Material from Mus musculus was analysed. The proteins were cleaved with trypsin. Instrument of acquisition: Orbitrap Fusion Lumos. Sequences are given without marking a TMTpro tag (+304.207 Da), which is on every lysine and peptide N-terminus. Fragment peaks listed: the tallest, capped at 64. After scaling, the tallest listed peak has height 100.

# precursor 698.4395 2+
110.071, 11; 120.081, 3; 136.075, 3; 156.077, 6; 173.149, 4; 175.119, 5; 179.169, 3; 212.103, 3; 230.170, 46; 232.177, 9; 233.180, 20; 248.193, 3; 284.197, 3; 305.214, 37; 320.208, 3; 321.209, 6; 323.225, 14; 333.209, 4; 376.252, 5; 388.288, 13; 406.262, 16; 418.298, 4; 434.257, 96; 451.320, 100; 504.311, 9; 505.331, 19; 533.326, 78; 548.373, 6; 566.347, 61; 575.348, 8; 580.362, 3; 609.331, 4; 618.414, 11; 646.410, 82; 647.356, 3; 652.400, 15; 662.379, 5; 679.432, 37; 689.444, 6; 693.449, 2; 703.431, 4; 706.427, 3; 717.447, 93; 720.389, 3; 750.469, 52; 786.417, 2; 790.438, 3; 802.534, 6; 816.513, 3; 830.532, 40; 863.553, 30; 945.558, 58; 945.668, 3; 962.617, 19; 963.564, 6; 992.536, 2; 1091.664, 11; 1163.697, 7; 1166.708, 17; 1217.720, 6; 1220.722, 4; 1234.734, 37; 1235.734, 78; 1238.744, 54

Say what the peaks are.
284.197 -> int. VLA | 305.214 -> whole tag | 406.262 -> a1 | 434.257 -> b1 | 451.320 -> y1 | 505.331 -> a2 | 533.326 -> b2 | 566.347 -> y2 | 618.414 -> a3 | 646.410 -> b3 | 679.432 -> y3 | 717.447 -> b4 | 750.469 -> y4 | 802.534 -> a5 | 830.532 -> b5 | 863.553 -> y5 | 945.558 -> b6 | 962.617 -> y6

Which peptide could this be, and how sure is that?
EVLAIDK, probability 90%; alternatively EVIALDK, probability 5%

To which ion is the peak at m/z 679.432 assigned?
Ion: y3. m/z: 679.432. Corresponds to the last 3 residues (IDK), charge 1+.